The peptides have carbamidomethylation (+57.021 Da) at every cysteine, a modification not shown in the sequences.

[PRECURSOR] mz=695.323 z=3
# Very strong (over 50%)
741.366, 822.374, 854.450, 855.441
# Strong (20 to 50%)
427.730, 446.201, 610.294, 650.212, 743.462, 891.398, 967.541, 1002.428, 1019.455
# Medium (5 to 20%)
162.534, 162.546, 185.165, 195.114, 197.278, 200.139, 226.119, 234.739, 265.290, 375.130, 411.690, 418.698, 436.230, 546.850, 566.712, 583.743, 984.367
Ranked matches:
#1 TRPQSGNLLQS[Phospho]PDSSFGGR (confidence 90%)
Modifications: phosphorylation on S11 | Chemical formula: C83H135N28O33P | Backbone bonds with an ion: 6 of 18
Peak identities:
226.119 → int. PQ
411.690 → y8^2
427.730 → b8^2
436.230 → y4
446.201 → y9-98^2
610.294 → y6
741.366 → b7
822.374 → y8
854.450 → b8
891.398 → y9-98
967.541 → b9
1019.455 → y10-98

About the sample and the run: Source organism: Carassius carassius. Conditions of this sample: material: brain; extract: phosphopeptides (TiO2 enrichment). Proteins were cut into peptides with trypsin. MS/MS acquired on Q Exactive.